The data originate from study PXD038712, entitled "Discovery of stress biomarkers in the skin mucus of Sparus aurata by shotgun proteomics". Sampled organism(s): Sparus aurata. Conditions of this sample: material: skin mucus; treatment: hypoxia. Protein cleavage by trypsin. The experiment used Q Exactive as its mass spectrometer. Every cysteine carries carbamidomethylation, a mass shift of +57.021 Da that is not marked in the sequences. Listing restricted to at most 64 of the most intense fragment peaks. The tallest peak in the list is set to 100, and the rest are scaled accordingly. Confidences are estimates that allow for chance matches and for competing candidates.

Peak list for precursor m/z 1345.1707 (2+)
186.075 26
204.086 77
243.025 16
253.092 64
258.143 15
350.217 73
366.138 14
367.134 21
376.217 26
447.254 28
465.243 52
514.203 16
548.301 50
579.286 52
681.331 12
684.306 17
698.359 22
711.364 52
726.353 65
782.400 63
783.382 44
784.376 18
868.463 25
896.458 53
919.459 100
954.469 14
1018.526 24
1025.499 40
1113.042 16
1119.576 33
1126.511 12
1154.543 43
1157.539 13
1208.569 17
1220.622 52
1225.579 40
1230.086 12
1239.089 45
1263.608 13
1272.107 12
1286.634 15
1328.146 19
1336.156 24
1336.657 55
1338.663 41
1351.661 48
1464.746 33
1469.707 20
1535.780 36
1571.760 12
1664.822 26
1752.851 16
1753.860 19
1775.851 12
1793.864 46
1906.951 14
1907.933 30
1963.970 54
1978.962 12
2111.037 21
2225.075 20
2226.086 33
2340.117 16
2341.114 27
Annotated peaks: 376.217 [y3]; 447.254 [y4]; 548.301 [y5]; 711.364 [y6]; 782.400 [y7]; 919.459 [y8]; 1018.526 [y9]; 1119.576 [y10]; 1220.622 [y11]; 1351.661 [y12]; 1464.746 [y13]; 1535.780 [y14]; 1664.822 [y15]; 1793.864 [y16]; 1906.951 [y17]; 1963.970 [y18]; 2111.037 [y19]; 2225.075 [y20]; 1113.042 [y20^2]; 2340.117 [y21]; 1239.089 [y22^2]; 350.217 [b3]; 465.243 [b4]; 579.286 [b5]; 726.353 [b6]; 783.382 [b7]; 896.458 [b8]; 1025.499 [b9]; 1154.543 [b10]; 1225.579 [b11]; 1338.663 [b12]; 1469.707 [b13]; 1907.933 [b17]; 954.469 [b17^2]; 1978.962 [b18]; 1272.107 [b23^2]; 258.143 [y2-NH3]; 1775.851 [y16-H2O]; 1230.086 [y22-H2O^2]; 1286.634 [y23-H2O^2]; 1752.851 [b16-H2O]; 1263.608 [b23-NH3^2]; 698.359 [a6]; 868.463 [a8]; 1336.156 [parent-H2O^2]; 1336.657 [parent-NH3^2]; 253.092 [HD internal]; 367.134 [HDN internal]; 514.203 [HDNF internal]; 1753.860 [b16-H2O M+1]; 2226.086 [y20 M+1]; 2341.114 [y21 M+1]
Proposed peptides:
  VIHDNFGIEEALMTTVHAYTATQK | 99%
Mods: none
Precursor mass error: +1.9 ppm
Share of listed intensity explained: 88%
Bonds covered: 21 of 23
Protein match: Glyceraldehyde-3-phosphate dehydrogenase (GAPDHS, A0A671WFH9)
Protein positions: 163-186
Species: Sparus aurata